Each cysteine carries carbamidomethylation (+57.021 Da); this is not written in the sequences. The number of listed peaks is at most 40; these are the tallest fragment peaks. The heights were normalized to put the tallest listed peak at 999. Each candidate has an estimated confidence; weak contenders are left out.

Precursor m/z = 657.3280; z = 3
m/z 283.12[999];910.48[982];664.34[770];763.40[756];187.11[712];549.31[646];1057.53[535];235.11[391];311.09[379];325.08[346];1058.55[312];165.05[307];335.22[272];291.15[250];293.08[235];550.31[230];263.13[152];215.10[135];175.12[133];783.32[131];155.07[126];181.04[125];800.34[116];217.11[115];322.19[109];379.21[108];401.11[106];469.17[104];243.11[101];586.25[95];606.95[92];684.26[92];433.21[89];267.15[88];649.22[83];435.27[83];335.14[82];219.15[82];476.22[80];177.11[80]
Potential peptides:
1. DVENQDVLFFVDNIFR	0.99
Mods: none; Molecular formula: C90H132N22O28; Error: +2.0 ppm; Protein match: ATP synthase subunit beta (atpD, Q6MGM7); Organism: Bdellovibrio bacteriovorus; Precursor neutral mass: 1968.962 Da; Order not fixed by the main ion series: D1-V2, E3-Q5, D6-V7, L8-F9
Peak assignments: 175.12 y1, 322.19 y2, 435.27 y3, 549.31 y4, 664.34 y5, 763.40 y6, 910.48 y7, 215.10 b2, 586.25 b5, 800.34 b7, 783.32 b7-NH3, 187.11 a2, 243.11 int NQ

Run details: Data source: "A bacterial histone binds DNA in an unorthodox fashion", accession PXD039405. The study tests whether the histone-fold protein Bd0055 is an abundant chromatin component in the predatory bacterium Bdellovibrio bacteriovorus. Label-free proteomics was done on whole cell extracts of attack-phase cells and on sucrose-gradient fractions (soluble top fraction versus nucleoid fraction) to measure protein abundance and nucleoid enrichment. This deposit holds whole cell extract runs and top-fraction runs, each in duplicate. The sample: organism: Bdellovibrio bacteriovorus; material: cells; extract: whole cell extract; method: Q Exactive, HCD, 120 min gradient. The proteins were cleaved with trypsin. Acquired with HCD fragmentation.